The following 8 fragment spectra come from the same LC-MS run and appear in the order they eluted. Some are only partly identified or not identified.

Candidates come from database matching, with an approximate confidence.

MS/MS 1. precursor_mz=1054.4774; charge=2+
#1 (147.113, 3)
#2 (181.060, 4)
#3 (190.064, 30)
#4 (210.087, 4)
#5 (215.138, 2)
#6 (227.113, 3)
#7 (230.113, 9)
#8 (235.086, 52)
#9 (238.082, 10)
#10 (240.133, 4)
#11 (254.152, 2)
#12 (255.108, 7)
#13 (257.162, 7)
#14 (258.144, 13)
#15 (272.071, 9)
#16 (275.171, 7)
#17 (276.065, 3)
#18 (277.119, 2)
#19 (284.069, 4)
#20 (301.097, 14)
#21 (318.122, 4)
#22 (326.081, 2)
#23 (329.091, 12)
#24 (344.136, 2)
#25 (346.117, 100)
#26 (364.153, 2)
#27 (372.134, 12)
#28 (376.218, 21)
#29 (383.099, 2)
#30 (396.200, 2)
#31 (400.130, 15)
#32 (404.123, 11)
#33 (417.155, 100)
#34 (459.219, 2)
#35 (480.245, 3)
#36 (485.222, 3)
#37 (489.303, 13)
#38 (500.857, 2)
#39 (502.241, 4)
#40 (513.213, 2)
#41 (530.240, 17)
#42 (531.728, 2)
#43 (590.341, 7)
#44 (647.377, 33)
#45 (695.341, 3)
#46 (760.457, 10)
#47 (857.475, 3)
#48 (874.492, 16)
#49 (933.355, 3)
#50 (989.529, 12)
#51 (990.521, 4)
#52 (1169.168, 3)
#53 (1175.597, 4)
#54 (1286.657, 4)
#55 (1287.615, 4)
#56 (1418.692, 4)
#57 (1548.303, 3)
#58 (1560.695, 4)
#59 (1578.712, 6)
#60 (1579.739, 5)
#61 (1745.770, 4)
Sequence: (cam)-C(cam)QAIC(cam)DQWDNLGTLTQK, more likely than not, 70%
Annotation:
#1 (147.113, 3) = y1
#2 (181.060, 4) = ?
#3 (190.064, 30) = a1
#4 (210.087, 4) = ?
#5 (215.138, 2) = int(TL)
#6 (227.113, 3) = ?
#7 (230.113, 9) = int(TQ)
#8 (235.086, 52) = ?
#9 (238.082, 10) = ?
#10 (240.133, 4) = ?
#11 (254.152, 2) = ?
#12 (255.108, 7) = ?
#13 (257.162, 7) = y2-H2O
#14 (258.144, 13) = y2-NH3
#15 (272.071, 9) = ?
#16 (275.171, 7) = y2
#17 (276.065, 3) = int(C(cam)D)
#18 (277.119, 2) = ?
#19 (284.069, 4) = ?
#20 (301.097, 14) = ?
#21 (318.122, 4) = a2
#22 (326.081, 2) = ?
#23 (329.091, 12) = b2-NH3
#24 (344.136, 2) = ?
#25 (346.117, 100) = b2
#26 (364.153, 2) = ?
#27 (372.134, 12) = ?
#28 (376.218, 21) = y3
#29 (383.099, 2) = ?
#30 (396.200, 2) = ?
#31 (400.130, 15) = b3-NH3
#32 (404.123, 11) = int(C(cam)DQ)
#33 (417.155, 100) = b3
#34 (459.219, 2) = ?
#35 (480.245, 3) = ?
#36 (485.222, 3) = ?
#37 (489.303, 13) = y4
#38 (500.857, 2) = ?
#39 (502.241, 4) = a4
#40 (513.213, 2) = b4-NH3
#41 (530.240, 17) = b4
#42 (531.728, 2) = ?
#43 (590.341, 7) = ?
#44 (647.377, 33) = y6
#45 (695.341, 3) = ?
#46 (760.457, 10) = y7
#47 (857.475, 3) = y8-NH3
#48 (874.492, 16) = y8
#49 (933.355, 3) = b7
#50 (989.529, 12) = y9
#51 (990.521, 4) = ?
#52 (1169.168, 3) = ?
#53 (1175.597, 4) = y10
#54 (1286.657, 4) = ?
#55 (1287.615, 4) = ?
#56 (1418.692, 4) = y12
#57 (1548.303, 3) = ?
#58 (1560.695, 4) = y13-H2O
#59 (1578.712, 6) = y13
#60 (1579.739, 5) = ?
#61 (1745.770, 4) = ?

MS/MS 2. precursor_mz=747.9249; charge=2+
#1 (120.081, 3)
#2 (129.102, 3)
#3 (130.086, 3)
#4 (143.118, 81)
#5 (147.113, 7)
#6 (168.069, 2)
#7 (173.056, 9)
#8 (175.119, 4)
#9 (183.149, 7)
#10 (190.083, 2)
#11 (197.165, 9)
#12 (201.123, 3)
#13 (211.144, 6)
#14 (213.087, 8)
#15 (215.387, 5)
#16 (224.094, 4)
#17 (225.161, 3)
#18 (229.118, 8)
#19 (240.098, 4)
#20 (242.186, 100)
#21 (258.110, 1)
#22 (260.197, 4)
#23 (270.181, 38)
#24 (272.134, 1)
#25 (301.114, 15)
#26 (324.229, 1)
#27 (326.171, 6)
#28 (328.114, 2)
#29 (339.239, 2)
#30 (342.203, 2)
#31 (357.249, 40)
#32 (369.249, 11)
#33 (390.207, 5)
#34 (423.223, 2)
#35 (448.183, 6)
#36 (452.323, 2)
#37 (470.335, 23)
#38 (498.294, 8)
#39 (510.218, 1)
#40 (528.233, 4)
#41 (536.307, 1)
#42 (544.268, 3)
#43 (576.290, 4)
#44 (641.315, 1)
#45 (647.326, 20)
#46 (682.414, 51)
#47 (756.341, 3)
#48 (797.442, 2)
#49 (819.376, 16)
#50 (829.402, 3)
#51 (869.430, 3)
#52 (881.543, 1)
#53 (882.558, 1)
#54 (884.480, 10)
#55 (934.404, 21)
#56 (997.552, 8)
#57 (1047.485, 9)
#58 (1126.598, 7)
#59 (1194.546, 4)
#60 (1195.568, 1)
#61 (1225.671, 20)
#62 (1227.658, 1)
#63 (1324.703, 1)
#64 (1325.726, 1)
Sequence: (cam)-LVVEISDPDLPLK, more likely than not, 70%
Annotation:
#1 (120.081, 3) = ?
#2 (129.102, 3) = y1-H2O
#3 (130.086, 3) = y1-NH3
#4 (143.118, 81) = a1
#5 (147.113, 7) = y1
#6 (168.069, 2) = ?
#7 (173.056, 9) = ?
#8 (175.119, 4) = ?
#9 (183.149, 7) = int(LP-CO)
#10 (190.083, 2) = ?
#11 (197.165, 9) = ?
#12 (201.123, 3) = int(IS)
#13 (211.144, 6) = int(LP)
#14 (213.087, 8) = int(DP)
#15 (215.387, 5) = ?
#16 (224.094, 4) = ?
#17 (225.161, 3) = ?
#18 (229.118, 8) = int(VE)
#19 (240.098, 4) = ?
#20 (242.186, 100) = a2
#21 (258.110, 1) = ?
#22 (260.197, 4) = y2
#23 (270.181, 38) = b2
#24 (272.134, 1) = ?
#25 (301.114, 15) = ?
#26 (324.229, 1) = int(LPL)
#27 (326.171, 6) = int(PDL)
#28 (328.114, 2) = int(DPD)
#29 (339.239, 2) = y3-H2O
#30 (342.203, 2) = int(VEI)
#31 (357.249, 40) = y3
#32 (369.249, 11) = b3
#33 (390.207, 5) = ?
#34 (423.223, 2) = int(PDLP)
#35 (448.183, 6) = ?
#36 (452.323, 2) = y4-H2O
#37 (470.335, 23) = y4
#38 (498.294, 8) = b4
#39 (510.218, 1) = ?
#40 (528.233, 4) = ?
#41 (536.307, 1) = int(PDLPL)
#42 (544.268, 3) = ?
#43 (576.290, 4) = ?
#44 (641.315, 1) = ?
#45 (647.326, 20) = ?
#46 (682.414, 51) = y6
#47 (756.341, 3) = ?
#48 (797.442, 2) = y7
#49 (819.376, 16) = ?
#50 (829.402, 3) = ?
#51 (869.430, 3) = ?
#52 (881.543, 1) = ?
#53 (882.558, 1) = ?
#54 (884.480, 10) = y8
#55 (934.404, 21) = ?
#56 (997.552, 8) = y9
#57 (1047.485, 9) = ?
#58 (1126.598, 7) = y10
#59 (1194.546, 4) = ?
#60 (1195.568, 1) = ?
#61 (1225.671, 20) = y11
#62 (1227.658, 1) = ?
#63 (1324.703, 1) = ?
#64 (1325.726, 1) = ?

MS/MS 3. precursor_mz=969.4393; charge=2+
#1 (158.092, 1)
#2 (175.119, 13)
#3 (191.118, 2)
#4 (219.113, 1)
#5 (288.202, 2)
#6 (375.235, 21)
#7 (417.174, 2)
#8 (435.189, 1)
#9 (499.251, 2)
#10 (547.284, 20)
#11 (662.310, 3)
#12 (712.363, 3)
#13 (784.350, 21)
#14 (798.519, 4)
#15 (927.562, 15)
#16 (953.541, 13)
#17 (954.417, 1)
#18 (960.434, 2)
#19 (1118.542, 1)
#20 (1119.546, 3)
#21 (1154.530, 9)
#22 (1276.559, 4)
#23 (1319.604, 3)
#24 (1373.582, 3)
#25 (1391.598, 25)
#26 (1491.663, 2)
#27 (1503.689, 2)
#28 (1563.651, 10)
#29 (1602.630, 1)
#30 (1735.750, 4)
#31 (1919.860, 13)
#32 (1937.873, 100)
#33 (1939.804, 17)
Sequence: FASEIVDTVYEDGDSIR with a sodium ion in place of a proton (+21.982 Da); the site is not settled, highly likely, 90%
Protein match: Collagen alpha-3(VI) chain (Col6a3, E9PWQ3) | Protein positions: 1658-1674
Annotation:
#1 (158.092, 1) = y1-NH3
#2 (175.119, 13) = y1
#3 (191.118, 2) = a2
#4 (219.113, 1) = b2
#5 (288.202, 2) = y2
#6 (375.235, 21) = y3
#7 (417.174, 2) = b4-H2O
#8 (435.189, 1) = b4
#9 (499.251, 2) = ?
#10 (547.284, 20) = y5
#11 (662.310, 3) = y6
#12 (712.363, 3) = ?
#13 (784.350, 21) = b7
#14 (798.519, 4) = ?
#15 (927.562, 15) = ?
#16 (953.541, 13) = ?
#17 (954.417, 1) = y8
#18 (960.434, 2) = precursor-H2O++
#19 (1118.542, 1) = ?
#20 (1119.546, 3) = ?
#21 (1154.530, 9) = y10
#22 (1276.559, 4) = ?
#23 (1319.604, 3) = ?
#24 (1373.582, 3) = b12-H2O
#25 (1391.598, 25) = b12
#26 (1491.663, 2) = ?
#27 (1503.689, 2) = y13
#28 (1563.651, 10) = b14
#29 (1602.630, 1) = ?
#30 (1735.750, 4) = ?
#31 (1919.860, 13) = ?
#32 (1937.873, 100) = precursor
#33 (1939.804, 17) = ?

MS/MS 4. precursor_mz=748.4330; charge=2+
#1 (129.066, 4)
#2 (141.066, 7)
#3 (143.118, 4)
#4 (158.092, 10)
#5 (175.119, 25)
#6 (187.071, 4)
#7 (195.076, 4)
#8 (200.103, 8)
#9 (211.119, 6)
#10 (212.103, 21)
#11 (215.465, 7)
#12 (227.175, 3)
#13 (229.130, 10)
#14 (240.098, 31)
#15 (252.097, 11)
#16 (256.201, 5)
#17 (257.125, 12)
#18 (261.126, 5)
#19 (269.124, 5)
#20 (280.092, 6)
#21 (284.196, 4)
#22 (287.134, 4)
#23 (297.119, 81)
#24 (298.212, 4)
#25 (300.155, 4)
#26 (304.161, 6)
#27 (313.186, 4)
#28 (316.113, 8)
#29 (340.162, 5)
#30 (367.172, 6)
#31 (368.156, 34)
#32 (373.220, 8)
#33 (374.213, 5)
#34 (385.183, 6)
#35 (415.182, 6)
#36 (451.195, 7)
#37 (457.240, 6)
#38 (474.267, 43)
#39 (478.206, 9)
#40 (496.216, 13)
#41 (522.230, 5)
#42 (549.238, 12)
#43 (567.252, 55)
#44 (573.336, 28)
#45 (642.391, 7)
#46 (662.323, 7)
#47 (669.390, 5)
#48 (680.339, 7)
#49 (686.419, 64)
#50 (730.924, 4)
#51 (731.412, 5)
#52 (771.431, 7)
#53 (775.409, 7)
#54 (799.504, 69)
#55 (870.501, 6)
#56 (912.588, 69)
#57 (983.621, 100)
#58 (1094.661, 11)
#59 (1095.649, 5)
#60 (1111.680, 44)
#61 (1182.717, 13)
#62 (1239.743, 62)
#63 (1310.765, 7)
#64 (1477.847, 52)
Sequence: no reliable match

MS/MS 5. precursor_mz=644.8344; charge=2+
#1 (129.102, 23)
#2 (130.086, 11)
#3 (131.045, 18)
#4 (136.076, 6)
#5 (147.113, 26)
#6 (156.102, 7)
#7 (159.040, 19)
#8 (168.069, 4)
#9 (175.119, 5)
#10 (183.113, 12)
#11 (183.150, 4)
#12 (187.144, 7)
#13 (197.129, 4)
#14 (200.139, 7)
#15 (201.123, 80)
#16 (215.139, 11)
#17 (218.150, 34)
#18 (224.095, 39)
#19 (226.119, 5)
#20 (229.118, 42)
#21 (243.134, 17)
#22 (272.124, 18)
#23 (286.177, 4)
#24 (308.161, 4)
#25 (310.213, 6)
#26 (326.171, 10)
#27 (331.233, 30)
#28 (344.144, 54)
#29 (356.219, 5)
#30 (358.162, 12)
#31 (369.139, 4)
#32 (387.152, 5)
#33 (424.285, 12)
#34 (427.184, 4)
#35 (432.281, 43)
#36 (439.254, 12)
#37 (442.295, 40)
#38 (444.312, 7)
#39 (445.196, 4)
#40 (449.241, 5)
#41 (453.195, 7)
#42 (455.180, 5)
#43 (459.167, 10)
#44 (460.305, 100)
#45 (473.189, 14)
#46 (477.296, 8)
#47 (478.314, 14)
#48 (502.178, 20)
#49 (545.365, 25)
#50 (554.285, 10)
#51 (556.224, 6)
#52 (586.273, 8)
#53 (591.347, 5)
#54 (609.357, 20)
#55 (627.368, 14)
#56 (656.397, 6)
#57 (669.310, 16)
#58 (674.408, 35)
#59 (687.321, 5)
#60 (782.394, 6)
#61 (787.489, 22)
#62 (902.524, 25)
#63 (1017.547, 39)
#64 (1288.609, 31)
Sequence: (carb)-DIDDLELTLAK, highly likely, 85%
Matched intensity: 59%
Annotation:
#1 (129.102, 23) = y1-H2O
#2 (130.086, 11) = y1-NH3
#3 (131.045, 18) = a1
#4 (136.076, 6) = ?
#5 (147.113, 26) = y1
#6 (156.102, 7) = ?
#7 (159.040, 19) = b1
#8 (168.069, 4) = ?
#9 (175.119, 5) = ?
#10 (183.113, 12) = ?
#11 (183.150, 4) = ?
#12 (187.144, 7) = int(LT-CO)
#13 (197.129, 4) = int(LT-H2O)
#14 (200.139, 7) = y2-H2O
#15 (201.123, 80) = y2-NH3
#16 (215.139, 11) = int(LT)
#17 (218.150, 34) = y2
#18 (224.095, 39) = ?
#19 (226.119, 5) = ?
#20 (229.118, 42) = int(ID)
#21 (243.134, 17) = int(LE)
#22 (272.124, 18) = b2
#23 (286.177, 4) = int(TLA)
#24 (308.161, 4) = ?
#25 (310.213, 6) = ?
#26 (326.171, 10) = ?
#27 (331.233, 30) = y3
#28 (344.144, 54) = int(IDD)
#29 (356.219, 5) = int(LEL)
#30 (358.162, 12) = int(DLE)
#31 (369.139, 4) = b3-H2O
#32 (387.152, 5) = b3
#33 (424.285, 12) = ?
#34 (427.184, 4) = ?
#35 (432.281, 43) = y4
#36 (439.254, 12) = ?
#37 (442.295, 40) = ?
#38 (444.312, 7) = ?
#39 (445.196, 4) = ?
#40 (449.241, 5) = ?
#41 (453.195, 7) = ?
#42 (455.180, 5) = ?
#43 (459.167, 10) = ?
#44 (460.305, 100) = ?
#45 (473.189, 14) = int(DDLE)
#46 (477.296, 8) = ?
#47 (478.314, 14) = ?
#48 (502.178, 20) = b4
#49 (545.365, 25) = y5
#50 (554.285, 10) = ?
#51 (556.224, 6) = ?
#52 (586.273, 8) = ?
#53 (591.347, 5) = ?
#54 (609.357, 20) = ?
#55 (627.368, 14) = ?
#56 (656.397, 6) = y6-H2O
#57 (669.310, 16) = ?
#58 (674.408, 35) = y6
#59 (687.321, 5) = ?
#60 (782.394, 6) = ?
#61 (787.489, 22) = y7
#62 (902.524, 25) = y8
#63 (1017.547, 39) = y9
#64 (1288.609, 31) = ?

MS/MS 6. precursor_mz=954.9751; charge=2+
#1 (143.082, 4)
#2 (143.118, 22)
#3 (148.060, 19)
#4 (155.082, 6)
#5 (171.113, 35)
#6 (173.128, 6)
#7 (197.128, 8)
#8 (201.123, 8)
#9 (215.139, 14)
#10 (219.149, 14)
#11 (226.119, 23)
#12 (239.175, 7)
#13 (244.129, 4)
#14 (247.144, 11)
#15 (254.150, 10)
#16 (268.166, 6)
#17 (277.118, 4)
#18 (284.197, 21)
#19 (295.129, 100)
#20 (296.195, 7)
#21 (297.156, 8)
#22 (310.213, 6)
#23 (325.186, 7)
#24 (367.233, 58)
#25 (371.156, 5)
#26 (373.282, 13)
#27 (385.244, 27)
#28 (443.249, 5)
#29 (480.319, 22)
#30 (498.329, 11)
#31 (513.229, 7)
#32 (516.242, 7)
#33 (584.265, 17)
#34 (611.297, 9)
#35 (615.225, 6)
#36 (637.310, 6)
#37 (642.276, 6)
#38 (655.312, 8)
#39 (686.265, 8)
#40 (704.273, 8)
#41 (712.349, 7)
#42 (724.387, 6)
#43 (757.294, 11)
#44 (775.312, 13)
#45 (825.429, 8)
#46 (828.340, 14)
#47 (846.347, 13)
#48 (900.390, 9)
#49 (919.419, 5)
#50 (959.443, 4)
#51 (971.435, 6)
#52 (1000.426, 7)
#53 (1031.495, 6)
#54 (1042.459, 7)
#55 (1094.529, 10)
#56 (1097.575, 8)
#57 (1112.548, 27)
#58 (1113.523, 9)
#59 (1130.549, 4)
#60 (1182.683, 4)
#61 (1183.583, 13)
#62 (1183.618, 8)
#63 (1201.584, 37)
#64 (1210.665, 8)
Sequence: AVLTIDETGTEAAAATVFE, almost certain, 99%
Matched intensity: 63% | Protein match: Alpha-1-antitrypsin 1-2 (Serpina1b, P22599) | Protein positions: 355-373 | Cleavage: one end was not made by the enzyme
Annotation:
#1 (143.082, 4) = int(AA)
#2 (143.118, 22) = a2
#3 (148.060, 19) = y1
#4 (155.082, 6) = ?
#5 (171.113, 35) = b2
#6 (173.128, 6) = int(TV-CO)
#7 (197.128, 8) = int(LT-H2O)
#8 (201.123, 8) = int(TV)
#9 (215.139, 14) = int(LT)
#10 (219.149, 14) = int(VF-CO)
#11 (226.119, 23) = int(AAT-H2O)
#12 (239.175, 7) = ?
#13 (244.129, 4) = int(AAT)
#14 (247.144, 11) = int(VF)
#15 (254.150, 10) = ?
#16 (268.166, 6) = ?
#17 (277.118, 4) = y2-H2O
#18 (284.197, 21) = b3
#19 (295.129, 100) = y2
#20 (296.195, 7) = ?
#21 (297.156, 8) = ?
#22 (310.213, 6) = ?
#23 (325.186, 7) = ?
#24 (367.233, 58) = b4-H2O
#25 (371.156, 5) = ?
#26 (373.282, 13) = ?
#27 (385.244, 27) = b4
#28 (443.249, 5) = int(LTID)
#29 (480.319, 22) = b5-H2O
#30 (498.329, 11) = b5
#31 (513.229, 7) = ?
#32 (516.242, 7) = ?
#33 (584.265, 17) = ?
#34 (611.297, 9) = ?
#35 (615.225, 6) = ?
#36 (637.310, 6) = ?
#37 (642.276, 6) = ?
#38 (655.312, 8) = ?
#39 (686.265, 8) = ?
#40 (704.273, 8) = ?
#41 (712.349, 7) = ?
#42 (724.387, 6) = b7-H2O
#43 (757.294, 11) = ?
#44 (775.312, 13) = ?
#45 (825.429, 8) = b8-H2O
#46 (828.340, 14) = ?
#47 (846.347, 13) = ?
#48 (900.390, 9) = ?
#49 (919.419, 5) = ?
#50 (959.443, 4) = ?
#51 (971.435, 6) = ?
#52 (1000.426, 7) = ?
#53 (1031.495, 6) = ?
#54 (1042.459, 7) = ?
#55 (1094.529, 10) = ?
#56 (1097.575, 8) = ?
#57 (1112.548, 27) = b11-H2O
#58 (1113.523, 9) = ?
#59 (1130.549, 4) = b11
#60 (1182.683, 4) = ?
#61 (1183.583, 13) = b12-H2O
#62 (1183.618, 8) = ?
#63 (1201.584, 37) = b12
#64 (1210.665, 8) = ?

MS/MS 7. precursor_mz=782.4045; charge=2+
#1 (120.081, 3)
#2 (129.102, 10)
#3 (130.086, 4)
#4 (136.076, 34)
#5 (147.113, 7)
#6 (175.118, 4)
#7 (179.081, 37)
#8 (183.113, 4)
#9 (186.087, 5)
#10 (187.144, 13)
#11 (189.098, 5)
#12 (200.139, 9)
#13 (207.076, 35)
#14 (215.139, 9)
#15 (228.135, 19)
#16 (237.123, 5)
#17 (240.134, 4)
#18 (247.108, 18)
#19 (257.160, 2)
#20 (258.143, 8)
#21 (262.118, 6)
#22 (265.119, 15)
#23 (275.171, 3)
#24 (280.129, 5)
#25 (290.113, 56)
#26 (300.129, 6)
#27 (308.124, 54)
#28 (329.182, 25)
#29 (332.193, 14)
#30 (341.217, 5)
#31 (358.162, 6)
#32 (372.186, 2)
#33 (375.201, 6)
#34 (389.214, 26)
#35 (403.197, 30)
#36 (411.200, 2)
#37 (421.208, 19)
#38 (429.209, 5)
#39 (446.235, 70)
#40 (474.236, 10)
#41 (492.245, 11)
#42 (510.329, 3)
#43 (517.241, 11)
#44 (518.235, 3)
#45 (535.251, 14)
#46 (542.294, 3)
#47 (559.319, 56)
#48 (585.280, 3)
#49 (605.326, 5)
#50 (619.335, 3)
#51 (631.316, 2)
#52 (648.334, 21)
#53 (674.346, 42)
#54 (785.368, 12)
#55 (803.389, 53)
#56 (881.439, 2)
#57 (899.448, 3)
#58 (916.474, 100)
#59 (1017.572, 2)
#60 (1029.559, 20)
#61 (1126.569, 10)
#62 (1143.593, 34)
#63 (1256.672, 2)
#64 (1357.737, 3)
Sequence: (carb)-YTLNILEDIGGGQK, highly likely, 90%
Matched intensity: 87% | Protein match: Plastin-2 (Lcp1, Q61233) | Protein positions: 502-515
Annotation:
#1 (120.081, 3) = ?
#2 (129.102, 10) = y1-H2O
#3 (130.086, 4) = y1-NH3
#4 (136.076, 34) = imm. Y
#5 (147.113, 7) = y1
#6 (175.118, 4) = ?
#7 (179.081, 37) = a1
#8 (183.113, 4) = ?
#9 (186.087, 5) = int(GQ)
#10 (187.144, 13) = int(TL-CO)
#11 (189.098, 5) = ?
#12 (200.139, 9) = int(LN-CO)
#13 (207.076, 35) = b1
#14 (215.139, 9) = int(TL)
#15 (228.135, 19) = int(LN)
#16 (237.123, 5) = ?
#17 (240.134, 4) = ?
#18 (247.108, 18) = ?
#19 (257.160, 2) = y2-H2O
#20 (258.143, 8) = y2-NH3
#21 (262.118, 6) = ?
#22 (265.119, 15) = ?
#23 (275.171, 3) = y2
#24 (280.129, 5) = a2
#25 (290.113, 56) = b2-H2O
#26 (300.129, 6) = int(GGGQ)
#27 (308.124, 54) = b2
#28 (329.182, 25) = int(TLN)
#29 (332.193, 14) = y3
#30 (341.217, 5) = int(LNI)
#31 (358.162, 6) = int(LED)
#32 (372.186, 2) = y4-NH3
#33 (375.201, 6) = ?
#34 (389.214, 26) = y4
#35 (403.197, 30) = b3-H2O
#36 (411.200, 2) = ?
#37 (421.208, 19) = b3
#38 (429.209, 5) = y5-NH3
#39 (446.235, 70) = y5
#40 (474.236, 10) = ?
#41 (492.245, 11) = ?
#42 (510.329, 3) = ?
#43 (517.241, 11) = b4-H2O
#44 (518.235, 3) = ?
#45 (535.251, 14) = b4
#46 (542.294, 3) = y6-NH3
#47 (559.319, 56) = y6
#48 (585.280, 3) = ?
#49 (605.326, 5) = ?
#50 (619.335, 3) = ?
#51 (631.316, 2) = ?
#52 (648.334, 21) = b5
#53 (674.346, 42) = y7
#54 (785.368, 12) = ?
#55 (803.389, 53) = y8
#56 (881.439, 2) = ?
#57 (899.448, 3) = y9-NH3
#58 (916.474, 100) = y9
#59 (1017.572, 2) = ?
#60 (1029.559, 20) = y10
#61 (1126.569, 10) = y11-NH3
#62 (1143.593, 34) = y11
#63 (1256.672, 2) = ?
#64 (1357.737, 3) = y13

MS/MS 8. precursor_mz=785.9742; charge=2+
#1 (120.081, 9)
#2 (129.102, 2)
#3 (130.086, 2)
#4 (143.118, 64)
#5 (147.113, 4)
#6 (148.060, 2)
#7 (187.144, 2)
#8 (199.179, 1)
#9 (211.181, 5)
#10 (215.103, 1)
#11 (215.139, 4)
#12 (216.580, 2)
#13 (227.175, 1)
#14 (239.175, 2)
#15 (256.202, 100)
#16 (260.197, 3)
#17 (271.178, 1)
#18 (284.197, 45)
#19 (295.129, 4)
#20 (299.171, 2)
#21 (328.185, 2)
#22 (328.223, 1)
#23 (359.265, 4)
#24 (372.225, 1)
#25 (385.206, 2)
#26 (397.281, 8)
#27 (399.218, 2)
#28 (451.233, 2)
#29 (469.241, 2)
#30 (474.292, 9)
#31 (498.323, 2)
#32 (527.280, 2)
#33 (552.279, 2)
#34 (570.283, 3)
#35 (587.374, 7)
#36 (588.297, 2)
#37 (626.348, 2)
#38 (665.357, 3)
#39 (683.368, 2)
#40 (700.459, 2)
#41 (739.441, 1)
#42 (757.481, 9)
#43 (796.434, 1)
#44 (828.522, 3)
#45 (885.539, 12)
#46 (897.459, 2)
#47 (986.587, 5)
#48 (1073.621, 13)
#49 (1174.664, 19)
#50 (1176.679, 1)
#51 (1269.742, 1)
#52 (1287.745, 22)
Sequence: (cam)-LLLTSTGAGIIDVIK, more likely than not, 65%
Annotation:
#1 (120.081, 9) = ?
#2 (129.102, 2) = y1-H2O
#3 (130.086, 2) = y1-NH3
#4 (143.118, 64) = a1
#5 (147.113, 4) = y1
#6 (148.060, 2) = ?
#7 (187.144, 2) = int(LT-CO)
#8 (199.179, 1) = int(LL-CO)
#9 (211.181, 5) = ?
#10 (215.103, 1) = int(DV)
#11 (215.139, 4) = int(LT)
#12 (216.580, 2) = ?
#13 (227.175, 1) = int(LL)
#14 (239.175, 2) = ?
#15 (256.202, 100) = a2
#16 (260.197, 3) = y2
#17 (271.178, 1) = ?
#18 (284.197, 45) = b2
#19 (295.129, 4) = ?
#20 (299.171, 2) = int(GAGI)
#21 (328.185, 2) = int(IDV)
#22 (328.223, 1) = int(LLT)
#23 (359.265, 4) = y3
#24 (372.225, 1) = ?
#25 (385.206, 2) = ?
#26 (397.281, 8) = b3
#27 (399.218, 2) = ?
#28 (451.233, 2) = ?
#29 (469.241, 2) = ?
#30 (474.292, 9) = y4
#31 (498.323, 2) = b4
#32 (527.280, 2) = ?
#33 (552.279, 2) = ?
#34 (570.283, 3) = ?
#35 (587.374, 7) = y5
#36 (588.297, 2) = ?
#37 (626.348, 2) = ?
#38 (665.357, 3) = ?
#39 (683.368, 2) = ?
#40 (700.459, 2) = y6
#41 (739.441, 1) = ?
#42 (757.481, 9) = y7
#43 (796.434, 1) = ?
#44 (828.522, 3) = y8
#45 (885.539, 12) = y9
#46 (897.459, 2) = ?
#47 (986.587, 5) = y10
#48 (1073.621, 13) = y11
#49 (1174.664, 19) = y12
#50 (1176.679, 1) = ?
#51 (1269.742, 1) = y13-H2O
#52 (1287.745, 22) = y13

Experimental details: The sample originates from Mus musculus. Sample details: strain: C57BL/6; material: knee joint cartilage; health: osteoarthritis (anterior cruciate ligament transection). The proteins underwent trypsin digestion. MS instrument: Q Exactive HF.